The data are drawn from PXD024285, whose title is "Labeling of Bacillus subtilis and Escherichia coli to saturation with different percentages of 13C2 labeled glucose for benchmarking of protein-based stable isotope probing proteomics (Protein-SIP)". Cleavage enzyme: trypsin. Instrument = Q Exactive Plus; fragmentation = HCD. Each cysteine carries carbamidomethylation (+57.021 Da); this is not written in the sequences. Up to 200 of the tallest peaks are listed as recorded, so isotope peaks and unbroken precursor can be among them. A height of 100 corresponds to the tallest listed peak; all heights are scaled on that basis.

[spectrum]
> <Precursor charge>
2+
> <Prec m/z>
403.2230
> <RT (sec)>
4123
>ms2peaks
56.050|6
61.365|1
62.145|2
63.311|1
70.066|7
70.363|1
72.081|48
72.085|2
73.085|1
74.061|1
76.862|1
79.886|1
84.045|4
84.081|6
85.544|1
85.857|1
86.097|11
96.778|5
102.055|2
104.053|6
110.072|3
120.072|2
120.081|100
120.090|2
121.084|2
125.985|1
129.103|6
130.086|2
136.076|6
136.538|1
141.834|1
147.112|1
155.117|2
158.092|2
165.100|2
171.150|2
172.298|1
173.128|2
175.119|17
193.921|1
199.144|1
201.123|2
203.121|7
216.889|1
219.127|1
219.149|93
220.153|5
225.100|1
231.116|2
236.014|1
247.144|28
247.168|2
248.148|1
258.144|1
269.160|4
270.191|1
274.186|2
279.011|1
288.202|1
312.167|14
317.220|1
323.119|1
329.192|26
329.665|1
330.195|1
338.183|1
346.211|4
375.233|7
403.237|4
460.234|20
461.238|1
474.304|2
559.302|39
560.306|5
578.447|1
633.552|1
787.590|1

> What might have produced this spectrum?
{"FVVMPGR": "probable"}

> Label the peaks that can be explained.
70.066 (P immonium), 72.081 (V immonium), 73.085 (V immonium M+1), 104.053 (M immonium), 120.081 (F immonium), 121.084 (F immonium M+1), 158.092 (y1-NH3), 171.150 (int(VV-CO)), 175.119 (y1), 199.144 (int(VV)), 203.121 (int(VM-CO)), 219.149 (a2), 220.153 (a2 M+1), 231.116 (int(VM)), 247.144 (b2), 248.148 (b2 M+1), 312.167 (y3-NH3), 329.192 (y3), 330.195 (y3 M+1), 346.211 (b3), 460.234 (y4), 461.238 (y4 M+1), 559.302 (y5), 560.306 (y5 M+1)

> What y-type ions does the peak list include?
y1, y3, y4 and y5.

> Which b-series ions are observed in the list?
b2 and b3.